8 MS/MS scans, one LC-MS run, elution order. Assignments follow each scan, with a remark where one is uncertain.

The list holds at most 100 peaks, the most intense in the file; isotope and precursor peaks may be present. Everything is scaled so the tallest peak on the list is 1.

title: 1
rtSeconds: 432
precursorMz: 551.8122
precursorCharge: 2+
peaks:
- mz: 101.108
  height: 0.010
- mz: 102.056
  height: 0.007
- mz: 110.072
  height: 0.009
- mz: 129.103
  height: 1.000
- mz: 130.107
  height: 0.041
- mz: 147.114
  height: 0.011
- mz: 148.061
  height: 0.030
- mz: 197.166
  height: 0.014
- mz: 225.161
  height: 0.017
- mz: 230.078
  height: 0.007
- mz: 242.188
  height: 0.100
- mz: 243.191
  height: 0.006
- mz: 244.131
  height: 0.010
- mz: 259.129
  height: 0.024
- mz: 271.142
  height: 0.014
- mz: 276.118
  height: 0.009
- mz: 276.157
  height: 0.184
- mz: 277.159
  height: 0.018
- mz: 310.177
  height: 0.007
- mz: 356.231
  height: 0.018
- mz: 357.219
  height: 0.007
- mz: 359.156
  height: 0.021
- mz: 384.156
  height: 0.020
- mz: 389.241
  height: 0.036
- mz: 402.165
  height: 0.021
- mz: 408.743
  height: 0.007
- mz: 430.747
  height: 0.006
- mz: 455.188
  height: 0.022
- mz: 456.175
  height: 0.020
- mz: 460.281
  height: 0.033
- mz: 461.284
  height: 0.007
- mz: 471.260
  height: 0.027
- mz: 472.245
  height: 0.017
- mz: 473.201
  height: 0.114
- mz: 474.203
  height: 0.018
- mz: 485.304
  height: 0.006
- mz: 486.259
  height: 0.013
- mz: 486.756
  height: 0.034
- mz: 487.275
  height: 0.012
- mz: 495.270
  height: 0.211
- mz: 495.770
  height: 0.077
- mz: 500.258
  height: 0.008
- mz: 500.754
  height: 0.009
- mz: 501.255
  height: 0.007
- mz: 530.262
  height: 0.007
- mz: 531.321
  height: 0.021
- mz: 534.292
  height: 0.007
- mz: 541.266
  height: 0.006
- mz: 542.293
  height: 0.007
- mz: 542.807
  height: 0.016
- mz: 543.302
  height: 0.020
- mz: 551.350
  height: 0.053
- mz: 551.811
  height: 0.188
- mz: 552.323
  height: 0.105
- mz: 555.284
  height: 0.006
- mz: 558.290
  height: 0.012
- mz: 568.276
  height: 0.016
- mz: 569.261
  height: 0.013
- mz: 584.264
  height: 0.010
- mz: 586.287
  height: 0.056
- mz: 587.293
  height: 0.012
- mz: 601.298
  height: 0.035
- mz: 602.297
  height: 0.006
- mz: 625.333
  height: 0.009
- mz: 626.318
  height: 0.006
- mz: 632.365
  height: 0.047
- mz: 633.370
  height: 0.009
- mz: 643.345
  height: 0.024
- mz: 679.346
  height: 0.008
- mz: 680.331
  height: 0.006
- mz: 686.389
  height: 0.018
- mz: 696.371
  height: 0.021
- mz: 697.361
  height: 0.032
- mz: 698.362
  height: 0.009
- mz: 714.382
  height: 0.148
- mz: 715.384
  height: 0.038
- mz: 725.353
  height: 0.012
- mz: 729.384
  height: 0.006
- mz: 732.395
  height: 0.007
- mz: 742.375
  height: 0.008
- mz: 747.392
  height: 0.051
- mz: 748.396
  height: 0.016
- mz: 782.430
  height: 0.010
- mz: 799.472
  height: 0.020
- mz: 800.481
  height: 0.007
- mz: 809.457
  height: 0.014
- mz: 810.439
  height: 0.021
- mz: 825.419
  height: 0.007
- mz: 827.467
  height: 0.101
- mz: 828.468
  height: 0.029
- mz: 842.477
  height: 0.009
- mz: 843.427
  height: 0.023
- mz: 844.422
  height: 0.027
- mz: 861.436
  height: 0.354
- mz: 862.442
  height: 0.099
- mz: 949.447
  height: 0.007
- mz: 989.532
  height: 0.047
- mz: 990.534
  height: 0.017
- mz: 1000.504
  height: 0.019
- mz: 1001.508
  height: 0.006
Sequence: IKNDTAAIKE 99%
Fragment annotation: y1 (148.061); y2 (276.157); y3 (389.241); y4 (460.281); y5 (531.321); y6 (632.365); y7 (747.392); y8 (861.436); y9 (989.532); y9^2 (495.270); b2 (242.188); b3 (356.231); b4 (471.260); b6 (643.345); b7 (714.382); b8 (827.467); y2-NH3 (259.129); y7-H2O (729.384); y8-H2O (843.427); y9-NH3^2 (486.756); b2-NH3 (225.161); b5-NH3 (555.284); b6-H2O (625.333); b6-NH3 (626.318); b7-H2O (696.371); b7-NH3 (697.361); b8-H2O (809.457); b8-NH3 (810.439); a7 (686.389); a8 (799.472); precursor-H2O^2 (542.807); precursor-NH3^2 (543.302); precursor^2 (551.811); int. ND (230.078); int. TAA (244.131); int. DTAA (359.156); int. NDTA (402.165); immonium K (101.108); immonium E (102.056); b2+i (243.191); y2+i (277.159); y4+i (461.284); y9^2+i (495.770); y6+i (633.370); b7-NH3+i (698.362); b7+i (715.384); y7+i (748.396); a8+i (800.481); b8+i (828.468); y8+i (862.442); y9+i (990.534)

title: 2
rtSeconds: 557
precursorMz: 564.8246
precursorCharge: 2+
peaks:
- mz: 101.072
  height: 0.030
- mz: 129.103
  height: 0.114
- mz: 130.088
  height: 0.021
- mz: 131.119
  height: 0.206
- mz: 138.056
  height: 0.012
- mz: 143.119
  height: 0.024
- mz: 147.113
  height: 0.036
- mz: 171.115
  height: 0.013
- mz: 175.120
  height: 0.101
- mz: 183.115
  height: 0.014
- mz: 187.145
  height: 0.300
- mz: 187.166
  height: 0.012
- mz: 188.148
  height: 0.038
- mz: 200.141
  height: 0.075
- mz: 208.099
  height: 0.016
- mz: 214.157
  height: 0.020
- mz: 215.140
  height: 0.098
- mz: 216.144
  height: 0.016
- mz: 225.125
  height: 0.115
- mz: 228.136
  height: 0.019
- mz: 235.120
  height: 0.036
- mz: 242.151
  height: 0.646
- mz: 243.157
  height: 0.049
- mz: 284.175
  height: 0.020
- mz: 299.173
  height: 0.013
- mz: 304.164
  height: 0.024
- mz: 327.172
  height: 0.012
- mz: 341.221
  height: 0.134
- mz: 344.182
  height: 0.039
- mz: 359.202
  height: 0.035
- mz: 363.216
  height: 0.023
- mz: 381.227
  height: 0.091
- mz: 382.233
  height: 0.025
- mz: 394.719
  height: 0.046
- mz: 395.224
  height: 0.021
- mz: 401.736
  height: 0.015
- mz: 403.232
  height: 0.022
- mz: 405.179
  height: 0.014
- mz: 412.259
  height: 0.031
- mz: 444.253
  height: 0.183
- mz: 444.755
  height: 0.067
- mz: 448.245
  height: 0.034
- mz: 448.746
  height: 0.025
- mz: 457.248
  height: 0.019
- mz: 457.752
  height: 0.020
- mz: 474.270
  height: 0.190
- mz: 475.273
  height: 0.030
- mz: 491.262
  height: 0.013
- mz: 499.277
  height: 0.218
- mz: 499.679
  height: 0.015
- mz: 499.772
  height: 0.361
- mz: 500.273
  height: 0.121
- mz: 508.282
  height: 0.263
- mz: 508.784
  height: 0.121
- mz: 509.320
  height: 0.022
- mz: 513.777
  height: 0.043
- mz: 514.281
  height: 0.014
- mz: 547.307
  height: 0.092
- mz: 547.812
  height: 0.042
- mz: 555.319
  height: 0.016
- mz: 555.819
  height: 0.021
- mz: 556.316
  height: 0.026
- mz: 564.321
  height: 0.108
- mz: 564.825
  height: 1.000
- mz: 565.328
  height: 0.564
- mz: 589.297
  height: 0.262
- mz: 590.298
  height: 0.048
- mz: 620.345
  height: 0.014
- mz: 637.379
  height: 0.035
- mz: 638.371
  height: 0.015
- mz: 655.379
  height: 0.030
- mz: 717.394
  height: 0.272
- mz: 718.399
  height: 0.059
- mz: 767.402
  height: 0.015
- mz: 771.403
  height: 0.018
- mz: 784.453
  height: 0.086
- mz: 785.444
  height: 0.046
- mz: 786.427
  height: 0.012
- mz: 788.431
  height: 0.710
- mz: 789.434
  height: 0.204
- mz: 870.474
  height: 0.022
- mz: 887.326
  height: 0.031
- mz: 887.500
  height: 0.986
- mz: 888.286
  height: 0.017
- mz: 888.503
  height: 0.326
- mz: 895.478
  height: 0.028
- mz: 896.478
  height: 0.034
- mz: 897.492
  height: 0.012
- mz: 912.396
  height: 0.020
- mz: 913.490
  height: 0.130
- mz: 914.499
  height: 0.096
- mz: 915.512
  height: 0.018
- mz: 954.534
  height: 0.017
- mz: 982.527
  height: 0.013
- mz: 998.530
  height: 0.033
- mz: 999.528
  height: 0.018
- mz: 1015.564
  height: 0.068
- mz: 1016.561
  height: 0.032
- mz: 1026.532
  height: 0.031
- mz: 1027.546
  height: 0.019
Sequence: IQVAKDAVER 99%
Fragment annotation: y1 (175.120); y2 (304.164); y3 (403.232); y4 (474.270); y5 (589.297); y6 (717.394); y6^2 (359.202); y7 (788.431); y7^2 (394.719); y8 (887.500); y8^2 (444.253); y9 (1015.564); y9^2 (508.282); b2 (242.151); b3 (341.221); b4 (412.259); b6 (655.379); b9 (954.534); y4-NH3 (457.248); y7-NH3 (771.403); y8-NH3 (870.474); y9-NH3 (998.530); y9-H2O^2 (499.277); y9-NH3^2 (499.772); b2-NH3 (225.125); a2 (214.157); precursor-H2O^2 (555.819); precursor-NH3^2 (556.316); precursor^2 (564.825); int. VA-CO (143.119); int. VA (171.115); int. AK (200.141); int. QV (228.136); int. QVA (299.173); immonium Q (101.072); b2+i (243.157); y7^2+i (395.224); y8^2+i (444.755); y4+i (475.273); y9-NH3^2+i (500.273); y9^2+i (508.784); precursor^2+i (565.328); y5+i (590.298); y6+i (718.399); y7+i (789.434); y8+i (888.503); y9-NH3+i (999.528); y9+i (1016.561)
Likely also present: TLEFQKPHK, 2+, precursor 564.32. Ions: y1 (147.113); b2 (215.140); y2 (284.175); b3 (344.182); y3 (381.227); y4 (509.320); y5 (637.379); y6 (784.453); y7 (913.490)

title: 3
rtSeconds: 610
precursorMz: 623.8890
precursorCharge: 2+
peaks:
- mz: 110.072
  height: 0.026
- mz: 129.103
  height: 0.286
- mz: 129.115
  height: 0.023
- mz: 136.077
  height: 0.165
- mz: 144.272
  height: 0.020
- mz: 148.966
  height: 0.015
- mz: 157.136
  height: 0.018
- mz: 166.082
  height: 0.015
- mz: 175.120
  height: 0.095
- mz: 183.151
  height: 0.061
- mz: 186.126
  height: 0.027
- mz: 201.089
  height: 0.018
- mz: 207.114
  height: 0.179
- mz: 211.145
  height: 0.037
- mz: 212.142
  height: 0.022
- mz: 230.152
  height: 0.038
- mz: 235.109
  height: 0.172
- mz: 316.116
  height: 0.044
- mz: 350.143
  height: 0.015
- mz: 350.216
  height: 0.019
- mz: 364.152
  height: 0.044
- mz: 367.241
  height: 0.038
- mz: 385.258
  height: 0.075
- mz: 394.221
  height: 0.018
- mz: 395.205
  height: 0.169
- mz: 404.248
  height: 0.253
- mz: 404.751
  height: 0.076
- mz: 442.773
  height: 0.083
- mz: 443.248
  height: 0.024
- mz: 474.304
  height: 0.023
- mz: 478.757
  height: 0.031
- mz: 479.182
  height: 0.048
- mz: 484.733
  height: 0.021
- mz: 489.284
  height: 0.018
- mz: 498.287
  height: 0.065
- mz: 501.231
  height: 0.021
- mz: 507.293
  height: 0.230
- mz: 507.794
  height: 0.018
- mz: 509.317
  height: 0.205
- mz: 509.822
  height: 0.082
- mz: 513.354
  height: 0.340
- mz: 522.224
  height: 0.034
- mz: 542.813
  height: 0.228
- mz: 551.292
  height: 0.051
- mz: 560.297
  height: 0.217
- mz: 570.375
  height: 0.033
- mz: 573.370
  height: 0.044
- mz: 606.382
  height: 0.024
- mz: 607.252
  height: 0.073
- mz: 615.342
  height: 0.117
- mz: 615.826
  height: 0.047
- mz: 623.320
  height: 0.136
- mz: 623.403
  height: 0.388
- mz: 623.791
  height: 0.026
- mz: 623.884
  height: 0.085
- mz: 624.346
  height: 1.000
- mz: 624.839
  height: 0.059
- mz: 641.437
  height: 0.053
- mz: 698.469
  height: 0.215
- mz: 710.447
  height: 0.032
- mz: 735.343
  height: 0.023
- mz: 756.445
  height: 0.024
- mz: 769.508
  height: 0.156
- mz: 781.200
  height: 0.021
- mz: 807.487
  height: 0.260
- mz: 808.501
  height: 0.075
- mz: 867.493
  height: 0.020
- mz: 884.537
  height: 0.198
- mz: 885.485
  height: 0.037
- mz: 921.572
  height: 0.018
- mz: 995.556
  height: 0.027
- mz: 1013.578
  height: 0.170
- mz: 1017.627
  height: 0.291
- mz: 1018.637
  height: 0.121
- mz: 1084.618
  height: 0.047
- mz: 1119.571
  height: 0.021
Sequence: TKPLPHVVVTR 99%
Fragment annotation: y1 (175.120); y4 (474.304); y5 (573.370); y7 (807.487); y7^2 (404.248); y9 (1017.627); y9^2 (509.317); b2 (230.152); b2-H2O (212.142); b7-NH3 (756.445); immonium H (110.072); immonium R (129.115); y7^2+i (404.751); y9^2+i (509.822); y9+i (1018.637)

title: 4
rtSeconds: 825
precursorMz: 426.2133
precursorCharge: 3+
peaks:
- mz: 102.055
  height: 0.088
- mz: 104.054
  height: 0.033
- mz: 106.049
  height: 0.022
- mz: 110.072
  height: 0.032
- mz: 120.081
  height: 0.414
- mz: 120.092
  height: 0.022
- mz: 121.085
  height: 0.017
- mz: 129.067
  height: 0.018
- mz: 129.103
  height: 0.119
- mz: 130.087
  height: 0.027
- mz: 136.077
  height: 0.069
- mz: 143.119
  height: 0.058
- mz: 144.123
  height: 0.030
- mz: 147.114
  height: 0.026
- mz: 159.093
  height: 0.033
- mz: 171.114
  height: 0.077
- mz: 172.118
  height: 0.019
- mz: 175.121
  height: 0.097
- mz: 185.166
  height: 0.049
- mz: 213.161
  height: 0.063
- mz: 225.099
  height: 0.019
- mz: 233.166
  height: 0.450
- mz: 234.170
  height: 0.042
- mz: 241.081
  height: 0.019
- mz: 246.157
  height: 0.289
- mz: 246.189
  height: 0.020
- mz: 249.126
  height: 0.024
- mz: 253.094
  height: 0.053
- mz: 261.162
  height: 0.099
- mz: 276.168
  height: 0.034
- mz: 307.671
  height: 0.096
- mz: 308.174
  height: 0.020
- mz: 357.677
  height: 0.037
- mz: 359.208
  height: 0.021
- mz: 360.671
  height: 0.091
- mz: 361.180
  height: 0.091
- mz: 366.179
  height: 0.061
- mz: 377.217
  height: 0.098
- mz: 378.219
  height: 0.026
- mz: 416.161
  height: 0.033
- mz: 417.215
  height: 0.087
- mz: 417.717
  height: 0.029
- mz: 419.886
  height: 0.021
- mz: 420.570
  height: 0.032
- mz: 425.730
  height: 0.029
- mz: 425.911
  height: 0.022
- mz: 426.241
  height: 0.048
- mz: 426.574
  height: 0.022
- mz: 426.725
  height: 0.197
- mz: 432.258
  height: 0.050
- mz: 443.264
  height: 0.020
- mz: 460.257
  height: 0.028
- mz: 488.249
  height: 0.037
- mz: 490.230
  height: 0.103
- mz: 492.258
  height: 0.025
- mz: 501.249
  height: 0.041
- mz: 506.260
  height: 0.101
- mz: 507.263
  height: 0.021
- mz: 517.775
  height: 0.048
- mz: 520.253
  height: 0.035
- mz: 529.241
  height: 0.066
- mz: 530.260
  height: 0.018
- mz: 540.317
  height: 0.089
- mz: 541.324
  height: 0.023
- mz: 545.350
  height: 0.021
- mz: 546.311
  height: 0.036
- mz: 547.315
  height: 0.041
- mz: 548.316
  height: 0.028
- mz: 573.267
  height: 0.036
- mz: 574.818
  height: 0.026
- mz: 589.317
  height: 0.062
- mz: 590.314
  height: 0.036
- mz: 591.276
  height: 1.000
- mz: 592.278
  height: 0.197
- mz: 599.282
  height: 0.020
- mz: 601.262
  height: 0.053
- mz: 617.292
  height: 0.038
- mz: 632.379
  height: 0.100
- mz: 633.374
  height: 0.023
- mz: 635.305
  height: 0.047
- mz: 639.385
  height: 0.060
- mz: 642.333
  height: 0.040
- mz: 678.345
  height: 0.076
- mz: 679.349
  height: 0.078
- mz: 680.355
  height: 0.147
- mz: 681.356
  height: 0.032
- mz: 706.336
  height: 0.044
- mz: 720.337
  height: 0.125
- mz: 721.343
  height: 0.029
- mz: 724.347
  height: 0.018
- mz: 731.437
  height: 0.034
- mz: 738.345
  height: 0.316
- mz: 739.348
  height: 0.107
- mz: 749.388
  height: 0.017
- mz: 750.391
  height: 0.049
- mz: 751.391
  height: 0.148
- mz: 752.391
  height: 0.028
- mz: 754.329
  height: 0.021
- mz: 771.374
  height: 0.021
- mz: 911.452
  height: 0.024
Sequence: LDHYLEETTR 90%
Fragment annotation: y1 (175.121); y2 (276.168); y3 (377.217); y4 (506.260); y5 (635.305); y7 (911.452); b3 (366.179); b4 (529.241); b5 (642.333); b6 (771.374); y3-H2O (359.208); y4-H2O (488.249); y5-H2O (617.292); y9-H2O^2 (573.267); a4 (501.249); immonium E (102.055); immonium H (110.072); immonium Y (136.077); y3+i (378.219); y4+i (507.263)

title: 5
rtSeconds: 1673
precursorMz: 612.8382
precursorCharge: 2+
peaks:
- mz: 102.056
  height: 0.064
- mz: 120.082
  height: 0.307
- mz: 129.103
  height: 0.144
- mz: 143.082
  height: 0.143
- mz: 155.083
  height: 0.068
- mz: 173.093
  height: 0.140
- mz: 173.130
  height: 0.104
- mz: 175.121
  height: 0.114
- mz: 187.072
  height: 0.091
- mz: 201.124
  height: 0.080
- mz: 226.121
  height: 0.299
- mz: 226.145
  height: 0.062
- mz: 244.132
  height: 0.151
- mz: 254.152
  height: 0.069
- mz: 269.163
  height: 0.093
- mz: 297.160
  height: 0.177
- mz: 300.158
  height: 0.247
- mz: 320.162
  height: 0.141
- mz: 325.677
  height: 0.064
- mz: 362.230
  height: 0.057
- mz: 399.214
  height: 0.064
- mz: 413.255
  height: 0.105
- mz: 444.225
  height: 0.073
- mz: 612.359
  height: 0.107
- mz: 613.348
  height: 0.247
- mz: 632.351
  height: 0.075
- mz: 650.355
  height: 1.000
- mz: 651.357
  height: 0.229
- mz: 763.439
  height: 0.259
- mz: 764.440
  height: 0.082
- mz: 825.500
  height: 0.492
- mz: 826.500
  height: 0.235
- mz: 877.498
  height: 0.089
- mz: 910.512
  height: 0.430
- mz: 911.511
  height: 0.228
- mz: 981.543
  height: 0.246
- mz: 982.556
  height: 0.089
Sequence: AATAFLPASTFK 90%
Fragment annotation: y6 (650.355); y6^2 (325.677); y7 (763.439); y8 (910.512); y9 (981.543); b2 (143.082); b3 (244.132); y1-H2O (129.103); y6-H2O (632.351); b3-H2O (226.121); b4-H2O (297.160); b5-H2O (444.225); int. AT-H2O (155.083); int. AT (173.093); int. TAF (320.162); immonium F (120.082); y6+i (651.357); y7+i (764.440); y8+i (911.511)

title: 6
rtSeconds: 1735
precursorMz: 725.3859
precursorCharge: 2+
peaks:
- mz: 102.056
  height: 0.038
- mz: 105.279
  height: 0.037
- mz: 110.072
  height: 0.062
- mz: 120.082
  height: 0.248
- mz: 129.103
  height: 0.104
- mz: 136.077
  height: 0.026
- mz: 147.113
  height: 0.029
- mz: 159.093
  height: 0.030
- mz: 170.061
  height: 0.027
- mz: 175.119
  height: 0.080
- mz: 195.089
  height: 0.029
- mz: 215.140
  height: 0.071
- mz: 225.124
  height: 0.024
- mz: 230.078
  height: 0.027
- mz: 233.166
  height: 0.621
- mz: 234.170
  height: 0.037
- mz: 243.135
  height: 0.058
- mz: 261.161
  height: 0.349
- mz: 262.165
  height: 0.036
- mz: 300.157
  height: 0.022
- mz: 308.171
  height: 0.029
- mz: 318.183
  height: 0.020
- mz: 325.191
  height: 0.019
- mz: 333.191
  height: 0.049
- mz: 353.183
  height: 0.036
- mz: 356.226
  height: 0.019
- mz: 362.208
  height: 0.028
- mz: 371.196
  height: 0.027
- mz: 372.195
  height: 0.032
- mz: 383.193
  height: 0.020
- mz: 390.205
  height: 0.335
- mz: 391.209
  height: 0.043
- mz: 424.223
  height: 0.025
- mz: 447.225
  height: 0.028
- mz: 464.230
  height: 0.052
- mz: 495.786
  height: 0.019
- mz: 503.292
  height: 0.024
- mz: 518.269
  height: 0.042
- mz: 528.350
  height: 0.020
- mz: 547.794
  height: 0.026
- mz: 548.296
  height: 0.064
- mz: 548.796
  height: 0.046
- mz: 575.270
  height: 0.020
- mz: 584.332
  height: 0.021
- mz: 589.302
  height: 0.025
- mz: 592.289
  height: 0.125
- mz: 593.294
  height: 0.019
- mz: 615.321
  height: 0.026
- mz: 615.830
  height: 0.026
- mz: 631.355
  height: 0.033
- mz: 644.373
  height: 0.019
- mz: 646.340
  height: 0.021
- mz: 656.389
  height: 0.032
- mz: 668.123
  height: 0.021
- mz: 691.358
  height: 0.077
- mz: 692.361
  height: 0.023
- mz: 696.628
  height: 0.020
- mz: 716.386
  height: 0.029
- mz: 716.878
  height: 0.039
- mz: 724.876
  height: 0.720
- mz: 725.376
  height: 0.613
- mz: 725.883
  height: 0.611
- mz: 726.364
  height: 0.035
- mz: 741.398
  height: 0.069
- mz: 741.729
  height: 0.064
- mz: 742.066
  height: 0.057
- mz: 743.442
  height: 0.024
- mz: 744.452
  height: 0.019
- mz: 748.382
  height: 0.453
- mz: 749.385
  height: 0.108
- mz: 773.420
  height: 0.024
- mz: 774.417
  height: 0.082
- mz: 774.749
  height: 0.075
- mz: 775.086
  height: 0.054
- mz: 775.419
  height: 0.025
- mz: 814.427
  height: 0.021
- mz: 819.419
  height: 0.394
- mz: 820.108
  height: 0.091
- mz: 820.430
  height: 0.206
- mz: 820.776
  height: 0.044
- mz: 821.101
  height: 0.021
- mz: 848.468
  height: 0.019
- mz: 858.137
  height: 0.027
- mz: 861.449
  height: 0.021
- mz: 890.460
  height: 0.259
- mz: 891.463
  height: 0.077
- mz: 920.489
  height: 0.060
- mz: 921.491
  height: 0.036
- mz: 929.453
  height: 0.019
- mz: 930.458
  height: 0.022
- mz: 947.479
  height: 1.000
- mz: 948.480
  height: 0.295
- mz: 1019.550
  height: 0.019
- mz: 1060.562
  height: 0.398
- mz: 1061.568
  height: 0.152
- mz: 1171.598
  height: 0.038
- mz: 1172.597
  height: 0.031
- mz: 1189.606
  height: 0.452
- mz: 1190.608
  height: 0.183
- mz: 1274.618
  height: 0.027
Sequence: FIELGAAGVQMGTR 99%
Fragment annotation: y1 (175.119); y3 (333.191); y4 (464.230); y5 (592.289); y6 (691.358); y7 (748.382); y8 (819.419); y9 (890.460); y10 (947.479); y11 (1060.562); y12 (1189.606); b2 (261.161); b3 (390.205); b4 (503.292); b6 (631.355); y5-NH3 (575.270); y10-H2O (929.453); y10-NH3 (930.458); y12-H2O (1171.598); b3-H2O (372.195); b8-H2O (741.398); a2 (233.166); a3 (362.208); precursor-H2O^2 (716.386); precursor-NH3^2 (716.878); int. IE-CO (215.140); int. IE-H2O (225.124); int. IE (243.135); int. ELG (300.157); int. ELGA (371.196); immonium E (102.056); immonium F (120.082); a2+i (234.170); b2+i (262.165); b3+i (391.209); y5+i (593.294); y6+i (692.361); y7+i (749.385); y9+i (891.463); y10+i (948.480); y11+i (1061.568); y12-H2O+i (1172.597); y12+i (1190.608)

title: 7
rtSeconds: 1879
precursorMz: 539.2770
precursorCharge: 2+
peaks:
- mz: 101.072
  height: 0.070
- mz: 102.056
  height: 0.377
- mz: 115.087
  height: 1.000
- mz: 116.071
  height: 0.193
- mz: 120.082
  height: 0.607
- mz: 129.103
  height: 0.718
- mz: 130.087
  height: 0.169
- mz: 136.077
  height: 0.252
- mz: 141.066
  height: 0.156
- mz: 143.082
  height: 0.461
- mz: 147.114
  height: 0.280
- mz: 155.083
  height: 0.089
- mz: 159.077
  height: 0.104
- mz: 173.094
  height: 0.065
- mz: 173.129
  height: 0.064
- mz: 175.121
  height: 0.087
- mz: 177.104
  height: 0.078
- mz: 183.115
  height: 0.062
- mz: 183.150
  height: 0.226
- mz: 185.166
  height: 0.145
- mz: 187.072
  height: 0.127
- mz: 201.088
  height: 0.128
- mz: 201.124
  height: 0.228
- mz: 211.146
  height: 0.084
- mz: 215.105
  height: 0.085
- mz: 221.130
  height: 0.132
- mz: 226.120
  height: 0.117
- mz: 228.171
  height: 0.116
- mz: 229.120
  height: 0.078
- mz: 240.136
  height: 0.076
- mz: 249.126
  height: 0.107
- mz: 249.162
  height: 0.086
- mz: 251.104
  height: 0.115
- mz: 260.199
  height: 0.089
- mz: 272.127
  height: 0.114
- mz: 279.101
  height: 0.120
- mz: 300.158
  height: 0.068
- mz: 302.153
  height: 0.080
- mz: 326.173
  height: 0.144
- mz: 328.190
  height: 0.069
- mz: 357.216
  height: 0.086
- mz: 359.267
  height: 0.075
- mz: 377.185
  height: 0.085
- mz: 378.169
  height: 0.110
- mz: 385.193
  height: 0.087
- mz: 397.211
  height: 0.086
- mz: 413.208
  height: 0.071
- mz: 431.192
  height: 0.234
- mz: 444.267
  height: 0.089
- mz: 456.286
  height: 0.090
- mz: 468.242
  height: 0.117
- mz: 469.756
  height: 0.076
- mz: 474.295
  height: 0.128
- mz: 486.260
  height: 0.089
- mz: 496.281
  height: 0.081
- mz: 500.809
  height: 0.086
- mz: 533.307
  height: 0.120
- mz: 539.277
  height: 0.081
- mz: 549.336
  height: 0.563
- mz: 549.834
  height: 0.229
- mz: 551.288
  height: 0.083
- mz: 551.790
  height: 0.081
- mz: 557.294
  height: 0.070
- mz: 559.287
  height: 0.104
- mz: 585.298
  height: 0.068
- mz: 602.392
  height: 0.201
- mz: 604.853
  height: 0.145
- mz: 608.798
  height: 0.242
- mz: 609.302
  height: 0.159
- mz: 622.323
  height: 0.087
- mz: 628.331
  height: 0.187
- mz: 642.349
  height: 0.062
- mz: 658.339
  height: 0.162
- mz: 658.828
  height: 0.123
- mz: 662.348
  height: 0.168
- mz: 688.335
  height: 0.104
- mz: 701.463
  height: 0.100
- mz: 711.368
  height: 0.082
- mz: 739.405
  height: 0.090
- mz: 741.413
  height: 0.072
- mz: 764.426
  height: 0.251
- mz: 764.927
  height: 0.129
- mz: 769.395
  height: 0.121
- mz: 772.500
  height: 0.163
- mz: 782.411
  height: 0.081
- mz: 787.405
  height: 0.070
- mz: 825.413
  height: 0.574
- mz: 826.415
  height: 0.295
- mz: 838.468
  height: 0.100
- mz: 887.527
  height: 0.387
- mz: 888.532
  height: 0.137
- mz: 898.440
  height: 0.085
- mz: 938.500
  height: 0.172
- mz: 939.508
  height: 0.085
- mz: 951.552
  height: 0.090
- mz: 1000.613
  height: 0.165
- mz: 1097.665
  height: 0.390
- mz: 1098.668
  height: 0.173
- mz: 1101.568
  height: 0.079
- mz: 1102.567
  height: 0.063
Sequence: TFQVFNPQP 90%
Fragment annotation: y1 (116.071); b2 (249.126); b3 (377.185); y2-H2O (226.120); a2 (221.130); immonium Q (101.072); immonium F (120.082)
Likely also present: AAEVKEPGFEPLDAVKDVIK, 4+, precursor 539.55. Ions: b2 (143.082); y1 (147.114); y2 (260.199); y3 (359.267); y4 (474.295); y5 (602.392); b6 (628.331)

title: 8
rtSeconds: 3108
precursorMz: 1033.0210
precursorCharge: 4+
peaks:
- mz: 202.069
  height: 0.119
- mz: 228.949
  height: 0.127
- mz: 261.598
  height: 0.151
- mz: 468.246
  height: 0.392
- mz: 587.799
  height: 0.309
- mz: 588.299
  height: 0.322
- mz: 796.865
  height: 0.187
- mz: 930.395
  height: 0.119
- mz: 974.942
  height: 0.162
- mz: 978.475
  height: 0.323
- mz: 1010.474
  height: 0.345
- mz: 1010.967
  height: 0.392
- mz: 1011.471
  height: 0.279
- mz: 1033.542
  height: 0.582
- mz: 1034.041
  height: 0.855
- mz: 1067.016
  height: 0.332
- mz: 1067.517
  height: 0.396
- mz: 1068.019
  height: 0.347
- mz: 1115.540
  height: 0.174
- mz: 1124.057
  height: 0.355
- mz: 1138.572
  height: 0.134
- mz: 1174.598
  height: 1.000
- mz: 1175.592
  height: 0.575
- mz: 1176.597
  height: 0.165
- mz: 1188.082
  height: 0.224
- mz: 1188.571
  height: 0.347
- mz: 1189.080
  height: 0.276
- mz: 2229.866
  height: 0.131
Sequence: GDFMDHLNPHSLEVIENALIEPALADIPVGENVQFER 60%
Fragment annotation: y8 (978.475); y10 (1174.598); y10^2 (587.799); b8 (930.395); b14^2 (796.865); b17^2 (974.942); b18^2 (1010.474); b19^2 (1067.016); b21^2 (1188.082); int. PALAD (468.246); y10^2+i (588.299); b18^2+i (1010.967); b18^2+2i (1011.471); b19^2+i (1067.517); b19^2+2i (1068.019); y10+i (1175.592); y10+2i (1176.597)

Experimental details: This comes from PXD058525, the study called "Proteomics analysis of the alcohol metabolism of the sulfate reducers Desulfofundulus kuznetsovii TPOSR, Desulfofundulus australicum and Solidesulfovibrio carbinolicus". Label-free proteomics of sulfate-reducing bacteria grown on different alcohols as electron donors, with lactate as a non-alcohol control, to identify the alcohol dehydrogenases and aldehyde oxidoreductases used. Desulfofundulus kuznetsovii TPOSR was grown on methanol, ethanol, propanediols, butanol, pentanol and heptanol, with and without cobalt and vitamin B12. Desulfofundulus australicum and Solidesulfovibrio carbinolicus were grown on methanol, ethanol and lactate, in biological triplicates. Mid-exponential cells pelleted, sonicated, reduced (DTT), urea-denatured, acrylamide-alkylated, protein aggregation capture on magnetic beads, on-bead trypsin digestion, C8 cleanup; label-free nLC-MS/MS on Orbitrap Exploris 480. Experimental condition: material: cells; genotype: wild type; treatment: electron donor: ethanol; dose: 20 mM; medium: sulfate basal medium with cobalt and vitamin B12; time: mid-exponential phase. Digestion: trypsin. Data were collected with HCD fragmentation on Orbitrap Exploris 480.